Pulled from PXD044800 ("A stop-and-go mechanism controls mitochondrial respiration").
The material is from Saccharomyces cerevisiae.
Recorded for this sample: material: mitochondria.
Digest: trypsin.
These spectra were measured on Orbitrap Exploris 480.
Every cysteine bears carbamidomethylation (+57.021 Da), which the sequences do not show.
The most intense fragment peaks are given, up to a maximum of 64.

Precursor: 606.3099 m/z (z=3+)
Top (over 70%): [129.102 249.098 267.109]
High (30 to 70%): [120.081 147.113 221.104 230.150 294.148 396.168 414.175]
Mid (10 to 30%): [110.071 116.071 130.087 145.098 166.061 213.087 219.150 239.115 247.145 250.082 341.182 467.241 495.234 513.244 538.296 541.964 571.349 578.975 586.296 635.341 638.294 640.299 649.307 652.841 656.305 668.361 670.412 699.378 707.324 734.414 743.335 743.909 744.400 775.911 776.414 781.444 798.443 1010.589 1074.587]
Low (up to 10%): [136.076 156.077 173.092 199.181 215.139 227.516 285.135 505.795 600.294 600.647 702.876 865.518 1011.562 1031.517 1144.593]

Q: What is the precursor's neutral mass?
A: 1815.908 Da = 3 × (m/z − 1.00728).

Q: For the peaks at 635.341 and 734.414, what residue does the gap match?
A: That is a gap of 99.073, so it matches valine (V) (residue mass 99.068).

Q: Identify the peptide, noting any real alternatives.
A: EHFVE[Methyl]SPDKVDLIM[Oxidation]K (good, 90%)

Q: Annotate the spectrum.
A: 147.113 -> y1+ | 294.148 -> y2+ | 635.341 -> y5+ | 734.414 -> y6+ | 1074.587 -> y9+ | 652.841 -> y11++ | 775.911 -> y13++ | 267.109 -> b2+ | 414.175 -> b3+ | 513.244 -> b4+ | 656.305 -> b5+ | 743.335 -> b6+ | 649.307 -> b11++ | 129.102 -> y1-H2O+ | 130.087 -> y1-NH3+ | 230.150 -> y2-CH4SO+ | 670.412 -> y6-CH4SO+ | 1010.589 -> y9-CH4SO+ | 1144.593 -> y10-NH3+ | 743.909 -> y13-CH4SO++ | 249.098 -> b2-H2O+ | 396.168 -> b3-H2O+ | 495.234 -> b4-H2O+ | 638.294 -> b5-H2O+ | 640.299 -> b11-H2O++ | 239.115 -> a2+ | 213.087 -> PD internal | 219.150 -> FV-CO internal | 247.145 -> FV internal | 285.135 -> HF internal | 341.182 -> PDK internal | 668.361 -> PDKVDL internal | 110.071 -> H immonium | 120.081 -> F immonium | 776.414 -> y13++ isotope

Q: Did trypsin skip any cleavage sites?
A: 1 skipped, after K9.

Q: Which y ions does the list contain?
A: y1, y2, y5, y6, y9, y11 and y13.

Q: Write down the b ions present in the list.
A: b2, b3, b4, b5, b6 and b11.

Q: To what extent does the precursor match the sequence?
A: Theory gives m/z 606.3098; the error is then +0.1 ppm.